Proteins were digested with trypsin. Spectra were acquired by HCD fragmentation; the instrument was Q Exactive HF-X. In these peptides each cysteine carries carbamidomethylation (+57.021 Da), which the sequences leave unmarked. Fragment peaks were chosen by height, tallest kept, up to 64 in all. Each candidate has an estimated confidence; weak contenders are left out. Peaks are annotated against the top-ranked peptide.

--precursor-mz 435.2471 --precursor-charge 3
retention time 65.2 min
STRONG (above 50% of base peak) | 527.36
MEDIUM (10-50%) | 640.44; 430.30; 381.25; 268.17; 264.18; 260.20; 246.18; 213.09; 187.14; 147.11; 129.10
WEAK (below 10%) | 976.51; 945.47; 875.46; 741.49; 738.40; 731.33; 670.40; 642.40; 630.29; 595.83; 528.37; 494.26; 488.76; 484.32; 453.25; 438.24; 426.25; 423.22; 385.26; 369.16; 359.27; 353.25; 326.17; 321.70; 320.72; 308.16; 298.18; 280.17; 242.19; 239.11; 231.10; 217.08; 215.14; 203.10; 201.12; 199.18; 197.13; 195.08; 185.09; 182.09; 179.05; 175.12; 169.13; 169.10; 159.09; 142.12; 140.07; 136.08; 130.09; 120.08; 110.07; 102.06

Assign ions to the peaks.
- y(2), 246.18
- y(1), 147.11
- a(2), 187.14
- y(1)-H2O, 129.10
- y(1)-NH3, 130.09
- b(2), 215.14
- imm H, 110.07
- y(6), 738.40
- imm Y, 136.08
- y(8)²⁺, 488.76
- y(7)²⁺, 438.24
- y(10)²⁺, 595.83
- y(8), 976.51
- y(7), 875.46
- b(2)-H2O, 197.13

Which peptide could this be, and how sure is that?
ITLTHTLYDVK
Est. probability: 0.99

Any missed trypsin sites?
The peptide contains none.

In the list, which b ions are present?
b2.

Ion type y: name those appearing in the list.
y1, y2, y6, y7, y8 and y10.

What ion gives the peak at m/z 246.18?
Ion: y(2). m/z: 246.18. Corresponds to the last 2 residues (VK), charge 1+.